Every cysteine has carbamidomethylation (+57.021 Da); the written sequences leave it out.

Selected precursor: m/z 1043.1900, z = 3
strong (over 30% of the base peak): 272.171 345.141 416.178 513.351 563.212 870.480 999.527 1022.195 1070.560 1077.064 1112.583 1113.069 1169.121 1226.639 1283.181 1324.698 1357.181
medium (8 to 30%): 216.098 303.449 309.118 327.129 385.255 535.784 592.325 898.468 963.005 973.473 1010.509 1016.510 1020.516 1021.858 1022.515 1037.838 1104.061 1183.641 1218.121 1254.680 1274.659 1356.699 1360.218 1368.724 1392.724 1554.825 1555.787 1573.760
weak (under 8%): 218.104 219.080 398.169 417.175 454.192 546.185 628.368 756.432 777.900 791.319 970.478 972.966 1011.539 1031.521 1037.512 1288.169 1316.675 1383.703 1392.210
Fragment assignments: 272.171 is y2+ +PR | 385.255 is y3+ +L | 513.351 is y4+ +K | 628.368 is y5+ +D | 756.432 is y6+ +Q | 870.480 is y7+ +N | 999.527 is y8+ +E | 1070.560 is y9+ +A | 535.784 is y9++ | 1183.641 is y10+ +L | 592.325 is y10++ | 1254.680 is y11+ +A | 1368.724 is y12+ +N | 1554.825 is y13+ +W | 777.900 is y13++ | 963.005 is y16++ +RVD | 1020.516 is y17++ +D | 1077.064 is y18++ +L | 1112.583 is y19++ +A | 1169.121 is y20++ +L | 1226.639 is y21++ +D | 1283.181 is y22++ +I | 1356.699 is y23++ +M(ox) | 1392.210 is y24++ +A | 345.141 is b3+ +(ac)-STN | 416.178 is b4+ +A | 563.212 is b5+ +M(ox) | 791.319 is b7+ +ID | 1573.760 is b14+ | 972.966 is b17++ +WNA | 1104.061 is y19-NH3++ | 1218.121 is y21-NH3++ | 1274.659 is y22-NH3++ | 1324.698 is y23-CH4SO++ | 1360.218 is y24-CH4SO++ | 1383.703 is y24-NH3++ | 327.129 is b3-H2O+ | 398.169 is b4-H2O+ | 546.185 is b5-NH3+ | 1021.858 is precursor-CH4SO+++ | 1037.512 is precursor-NH3+++ | 216.098 is internal TN | 219.080 is internal AM(ox) | 1022.195 is precursor-CH4SO+++ M+1 | 1037.838 is precursor-NH3+++ M+1
Interpretation: (ac)-STNAM(ox)IDLALDRVDWNALAENQDKLPR
Conf.: 99%
Mods: acetylation on the N-terminus and oxidation on M5 | Chemical formula: C133H215N39O46S | Calculated mass: 3126.5404 Da | Protein: Exosome complex component RRP4 (Dvir\GJ20003, B4LLW4) | Protein positions: 2-28 | Organism: Drosophila virilis | Precursor neutral mass: 3126.548 Da | Residues the ladder does not order: S1-N3, R12-D14, P26-R27

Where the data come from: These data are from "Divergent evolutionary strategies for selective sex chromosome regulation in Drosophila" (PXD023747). Species of origin: Drosophila virilis. The study asks how the dosage compensation complex selects X-chromosome binding sites in Drosophila virilis compared with D. melanogaster. FLAG-tagged virilis MSL2 was affinity-purified and its interacting proteins identified by label-free mass spectrometry against FLAG-only control pull-downs, with 4 biological replicates each. The sample: treatment: FLAG-only control pull-down; extract: anti-FLAG affinity purification, on-bead tryptic digest. Proteolysis: trypsin. Recorded with HCD fragmentation (instrument: Q Exactive HF).